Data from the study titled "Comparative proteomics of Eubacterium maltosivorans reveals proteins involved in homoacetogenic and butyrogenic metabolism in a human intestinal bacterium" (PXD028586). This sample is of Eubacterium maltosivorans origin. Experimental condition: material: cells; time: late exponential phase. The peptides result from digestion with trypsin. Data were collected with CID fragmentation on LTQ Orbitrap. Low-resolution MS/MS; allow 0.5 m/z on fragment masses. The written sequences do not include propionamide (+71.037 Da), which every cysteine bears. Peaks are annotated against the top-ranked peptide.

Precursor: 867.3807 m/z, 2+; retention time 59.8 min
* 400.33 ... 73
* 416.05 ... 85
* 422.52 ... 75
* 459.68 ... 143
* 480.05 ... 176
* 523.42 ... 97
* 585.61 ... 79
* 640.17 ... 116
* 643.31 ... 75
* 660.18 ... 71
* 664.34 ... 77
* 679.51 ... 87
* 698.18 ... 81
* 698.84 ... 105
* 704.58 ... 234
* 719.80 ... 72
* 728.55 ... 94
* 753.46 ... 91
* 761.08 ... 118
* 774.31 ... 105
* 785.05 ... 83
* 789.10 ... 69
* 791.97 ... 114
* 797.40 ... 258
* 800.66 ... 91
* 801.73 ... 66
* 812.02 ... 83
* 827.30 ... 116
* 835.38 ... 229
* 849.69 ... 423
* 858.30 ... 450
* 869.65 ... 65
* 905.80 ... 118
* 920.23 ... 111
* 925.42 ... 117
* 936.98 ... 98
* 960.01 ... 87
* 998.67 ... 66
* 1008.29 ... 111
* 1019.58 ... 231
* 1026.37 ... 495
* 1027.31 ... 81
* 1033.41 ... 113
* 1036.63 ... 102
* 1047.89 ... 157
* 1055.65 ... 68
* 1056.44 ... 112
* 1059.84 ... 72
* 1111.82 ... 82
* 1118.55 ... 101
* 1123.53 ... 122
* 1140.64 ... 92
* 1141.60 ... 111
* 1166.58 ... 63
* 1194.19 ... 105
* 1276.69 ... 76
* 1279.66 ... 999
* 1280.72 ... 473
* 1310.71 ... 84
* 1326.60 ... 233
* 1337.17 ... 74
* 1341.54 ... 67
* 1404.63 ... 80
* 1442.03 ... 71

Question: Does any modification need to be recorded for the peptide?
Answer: Yes, this peptide has oxidation on M10.

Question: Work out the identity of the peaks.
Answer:
698.18	y5
797.40	y6
925.42	y7
1026.37	y8
1140.64	y9
1326.60	y11
728.55	y12 2+
523.42	b4
1123.53	y9-NH3
920.23	b8-NH3
1166.58	b10-NH3
858.30	precursor-H2O 2+
1027.31	y8 isotope

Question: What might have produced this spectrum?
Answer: FMEDANTQVM[Oxidation]EFQK, probability 0.99

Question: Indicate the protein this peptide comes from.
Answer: ABC transporter substrate-binding protein (CPZ25_008150, A0A4P9C9G0), residues 243 to 256.